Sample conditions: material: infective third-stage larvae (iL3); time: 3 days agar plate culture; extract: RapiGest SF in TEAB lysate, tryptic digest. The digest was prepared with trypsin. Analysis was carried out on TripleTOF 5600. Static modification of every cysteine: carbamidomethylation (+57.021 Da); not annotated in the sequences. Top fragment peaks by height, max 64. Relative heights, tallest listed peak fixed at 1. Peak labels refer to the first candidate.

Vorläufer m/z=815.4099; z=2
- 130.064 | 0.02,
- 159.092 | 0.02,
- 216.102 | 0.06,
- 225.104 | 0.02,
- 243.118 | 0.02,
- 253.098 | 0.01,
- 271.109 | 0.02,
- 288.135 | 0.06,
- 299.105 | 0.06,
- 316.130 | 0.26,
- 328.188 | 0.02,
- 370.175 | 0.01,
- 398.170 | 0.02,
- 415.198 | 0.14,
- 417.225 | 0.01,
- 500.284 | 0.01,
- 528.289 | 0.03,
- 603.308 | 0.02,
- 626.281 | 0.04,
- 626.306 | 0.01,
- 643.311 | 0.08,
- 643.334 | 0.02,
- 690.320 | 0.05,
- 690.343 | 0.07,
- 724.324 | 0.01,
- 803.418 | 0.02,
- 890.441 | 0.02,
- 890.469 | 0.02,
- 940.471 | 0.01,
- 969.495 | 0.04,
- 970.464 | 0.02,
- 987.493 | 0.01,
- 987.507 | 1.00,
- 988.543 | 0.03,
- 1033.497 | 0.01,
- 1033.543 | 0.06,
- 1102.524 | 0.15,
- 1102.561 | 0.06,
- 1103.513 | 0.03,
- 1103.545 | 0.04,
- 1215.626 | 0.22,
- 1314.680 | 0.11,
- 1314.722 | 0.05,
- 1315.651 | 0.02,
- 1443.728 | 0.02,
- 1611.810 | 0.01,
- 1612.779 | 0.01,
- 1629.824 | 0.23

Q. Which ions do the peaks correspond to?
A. 159.092 -> imm(W), 288.135 -> a2, 316.130 -> b2, 328.188 -> internal VLD, 415.198 -> b3, 417.225 -> y3, 528.289 -> b4, 603.308 -> y4, 643.311 -> b5, 690.343 -> y5, 803.418 -> y6, 890.441 -> y7, 940.471 -> b8, 969.495 -> y8-H2O, 970.464 -> y8-NH3, 987.507 -> y8, 1102.524 -> y9, 1215.626 -> y10, 1314.680 -> y11, 1443.728 -> y12

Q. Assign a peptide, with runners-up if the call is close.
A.
#1 WEVLDPSISWQNR	99%

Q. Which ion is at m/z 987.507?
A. m/z 987.507, ion y8, the last 8 residues (PSISWQNR), charge 1+.

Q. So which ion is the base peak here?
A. m/z 987.507: y8, the last 8 residues (PSISWQNR), charge 1+.

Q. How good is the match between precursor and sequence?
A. The deviation from the calculated m/z of 815.4046 is +6.5 ppm.

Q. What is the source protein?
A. Calponin homolog OV9M (A0AAF5D6H5), residues 448 to 460; the same sequence is also encoded elsewhere (other genes: 1).